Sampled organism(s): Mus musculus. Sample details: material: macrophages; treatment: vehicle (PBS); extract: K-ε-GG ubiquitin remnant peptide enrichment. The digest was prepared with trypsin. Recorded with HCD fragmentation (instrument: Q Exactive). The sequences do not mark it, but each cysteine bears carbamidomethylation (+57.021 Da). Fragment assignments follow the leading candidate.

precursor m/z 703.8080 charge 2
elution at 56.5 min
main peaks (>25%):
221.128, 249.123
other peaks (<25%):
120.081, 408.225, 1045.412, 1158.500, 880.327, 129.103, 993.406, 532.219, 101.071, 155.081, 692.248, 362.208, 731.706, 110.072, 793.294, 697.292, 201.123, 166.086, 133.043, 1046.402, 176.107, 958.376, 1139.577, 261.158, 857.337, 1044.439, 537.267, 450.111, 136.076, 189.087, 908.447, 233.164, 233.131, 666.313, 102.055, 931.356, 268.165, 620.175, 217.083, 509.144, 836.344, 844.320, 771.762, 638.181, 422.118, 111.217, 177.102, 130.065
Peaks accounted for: 102.055 -> Imm-E; 120.081 -> Imm-F; 133.043 -> Imm-C(cam); 166.086 -> y(1); 189.087 -> ST internal; 201.123 -> LS internal; 221.128 -> a(2); 233.164 -> FL-CO internal; 249.123 -> b(2); 261.158 -> FL internal; 362.208 -> b(3); 408.225 -> y(2); 422.118 -> TCC internal; 450.111 -> CCE internal; 532.219 -> CEK[+114.0429] internal; 537.267 -> y(3); 692.248 -> CCEK[+114.0429] internal; 697.292 -> y(4); 857.337 -> y(5); 958.376 -> y(6); 1045.412 -> y(7); 1158.500 -> y(8)
Match: TFLSTCCEK[+114.0429]F 99%
Modifications: a diglycine remnant of ubiquitin on K9
Chemical formula: C60H91N15O20S2
Cleavages seen: 8 of 9
Protein: Proto-oncogene vav (Vav1, P27870)
Taxon: Mus musculus
Neutral mass: 1405.601 Da
Termini: one end was not made by the enzyme